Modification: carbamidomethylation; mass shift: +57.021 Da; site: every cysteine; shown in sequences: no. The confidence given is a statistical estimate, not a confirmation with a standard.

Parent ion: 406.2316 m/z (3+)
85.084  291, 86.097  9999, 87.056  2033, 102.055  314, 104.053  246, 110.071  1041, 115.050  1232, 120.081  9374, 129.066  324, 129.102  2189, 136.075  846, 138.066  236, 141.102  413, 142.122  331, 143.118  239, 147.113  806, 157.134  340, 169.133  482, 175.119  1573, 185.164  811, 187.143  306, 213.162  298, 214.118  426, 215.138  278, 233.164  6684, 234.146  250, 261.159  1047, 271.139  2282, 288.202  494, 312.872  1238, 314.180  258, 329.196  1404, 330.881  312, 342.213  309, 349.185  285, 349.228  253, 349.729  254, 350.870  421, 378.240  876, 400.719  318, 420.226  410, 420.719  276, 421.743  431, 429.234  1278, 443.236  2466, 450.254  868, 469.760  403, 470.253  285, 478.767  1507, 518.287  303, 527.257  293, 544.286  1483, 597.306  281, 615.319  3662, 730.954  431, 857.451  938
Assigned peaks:
175.119	y1
329.196	y3
443.236	y4
544.286	y5
615.319	y6
857.451	y7
429.234	y7 2+
478.767	y8 2+
261.159	b2
527.257	y5-NH3
597.306	y6-H2O
420.226	y7-H2O 2+
420.719	y7-NH3 2+
469.760	y8-H2O 2+
470.253	y8-NH3 2+
342.213	b3-H2O
233.164	a2
185.164	int. IV-CO
213.162	int. IV
314.180	int. K(gg)A
86.097	imm L/I
87.056	imm N
120.081	imm F
Top hit: FIVK(gg)ATNGPR - very high, 99%
Elemental formula: C54H89N17O15 | Monoisotopic mass: 1215.6724 Da | Precursor mass error: +0.5 ppm | Explained intensity: 71% | Bond coverage: 7 of 9 | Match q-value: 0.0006 | Protein: 26S proteasome regulatory subunit 10B (Psmc6, P62334) | Position in protein: 69-78

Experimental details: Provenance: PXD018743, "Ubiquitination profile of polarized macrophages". The sample analysed here came from Mus musculus. The study profiles protein ubiquitination in mouse macrophages polarized by different stimuli. Macrophages treated with PBS (control), LPS (pro-inflammatory) or IL-4 (alternative stimulation) were subjected to ubiquitin-remnant (K-ε-GG) peptide enrichment and label-free LC-MS/MS, one run per condition. Proteolytic enzyme: trypsin. Fragmentation: HCD; instrument: Q Exactive.